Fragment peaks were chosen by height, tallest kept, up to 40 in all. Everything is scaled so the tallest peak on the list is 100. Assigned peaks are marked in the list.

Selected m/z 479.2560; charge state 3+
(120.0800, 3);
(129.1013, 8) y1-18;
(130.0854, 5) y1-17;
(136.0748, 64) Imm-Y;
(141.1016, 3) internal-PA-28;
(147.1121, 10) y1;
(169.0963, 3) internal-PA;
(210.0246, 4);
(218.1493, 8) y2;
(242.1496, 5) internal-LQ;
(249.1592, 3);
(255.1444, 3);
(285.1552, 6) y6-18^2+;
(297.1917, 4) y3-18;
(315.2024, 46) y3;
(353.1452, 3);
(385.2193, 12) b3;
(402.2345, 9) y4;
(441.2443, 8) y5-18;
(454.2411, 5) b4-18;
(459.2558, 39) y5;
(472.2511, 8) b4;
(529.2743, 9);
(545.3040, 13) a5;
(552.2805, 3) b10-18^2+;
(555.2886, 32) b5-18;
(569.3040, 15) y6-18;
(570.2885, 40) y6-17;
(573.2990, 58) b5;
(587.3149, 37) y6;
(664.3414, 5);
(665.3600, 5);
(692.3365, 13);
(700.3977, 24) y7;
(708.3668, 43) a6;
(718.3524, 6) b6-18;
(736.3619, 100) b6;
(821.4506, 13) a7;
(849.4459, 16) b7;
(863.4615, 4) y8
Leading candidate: RIDSTYLQGSPAK
Estimated confidence: almost certain
Chemical formula: C62H102N18O21
Calculated monoisotopic mass: 1434.7467 Da
Precursor error: -0.4 ppm
Intensity explained: 93%
Bond coverage: 10 of 12
Source protein: peptidylprolyl isomerase (KIW84_046351, A0A9D4XLM0)
Position in protein: 167-179
Organism: Pisum sativum
Measured neutral mass: 1434.746 Da
Order not shown by the fragments: R1-D3

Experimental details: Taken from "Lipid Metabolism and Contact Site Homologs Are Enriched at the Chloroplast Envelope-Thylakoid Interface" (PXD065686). Species of origin: Lathyrus oleraceus. Conditions of this sample: material: chloroplast membrane fraction; extract: sucrose gradient membrane fraction, in-gel tryptic digest. The proteins underwent trypsin digestion. Mass spectrometer used: Orbitrap Eclipse.